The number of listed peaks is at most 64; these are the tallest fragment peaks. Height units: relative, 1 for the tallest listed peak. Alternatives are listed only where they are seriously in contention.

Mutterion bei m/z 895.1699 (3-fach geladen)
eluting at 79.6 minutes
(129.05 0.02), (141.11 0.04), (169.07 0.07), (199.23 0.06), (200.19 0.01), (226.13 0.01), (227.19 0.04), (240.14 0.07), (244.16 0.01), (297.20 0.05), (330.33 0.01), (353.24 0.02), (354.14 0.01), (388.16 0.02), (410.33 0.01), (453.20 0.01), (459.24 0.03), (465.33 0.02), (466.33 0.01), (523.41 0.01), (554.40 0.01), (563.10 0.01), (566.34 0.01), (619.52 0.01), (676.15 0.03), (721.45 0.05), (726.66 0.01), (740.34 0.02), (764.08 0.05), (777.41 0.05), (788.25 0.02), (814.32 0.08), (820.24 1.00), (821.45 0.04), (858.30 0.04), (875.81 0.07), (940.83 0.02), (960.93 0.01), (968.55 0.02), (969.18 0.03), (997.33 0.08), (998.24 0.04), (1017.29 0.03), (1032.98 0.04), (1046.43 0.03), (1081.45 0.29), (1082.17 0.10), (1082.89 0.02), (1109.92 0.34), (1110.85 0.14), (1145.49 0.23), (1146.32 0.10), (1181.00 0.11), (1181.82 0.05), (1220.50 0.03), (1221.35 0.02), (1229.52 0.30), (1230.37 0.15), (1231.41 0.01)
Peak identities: y_4 459.24, y_6 +YV 721.45, y_15^2 875.81, y_17^2 +GE 968.55, y_18^2 +G 997.33, y_20^2 +PA 1081.45, y_21^2 +G 1109.92, y_21^3 740.34, y_22^2 +A 1145.49, y_22^3 764.08, y_23^2 +A 1181.00, y_24^2 +P 1229.52, y_24^3 820.24, b_2 +LL 227.19, b_14^2 676.15, a_2 199.23
Sequence: LLPAAGPAGGEPYRLLTGVEYVVGRK
Certainty: 99%
Modified residues: none; Monoisotopic mass: 2682.4857 Da; Backbone bonds with an ion: 11 of 25; Species: Homo sapiens; Precursor neutral mass: 2682.488 Da; Residues the ladder does not order: P7-A8, G10-E11, P12-R14, L15-E20, Y21-V22, V23-K26

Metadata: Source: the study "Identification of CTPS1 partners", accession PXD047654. The specimen is from Homo sapiens. Sample details: strain: HEK293T; material: cells; extract: GFP-Trap immunoprecipitate, on-bead tryptic digest. Peptides were produced with trypsin as the protease. Note that the data were acquired on Orbitrap Fusion with HCD fragmentation. Fragment m/z values are accurate only to about 0.5.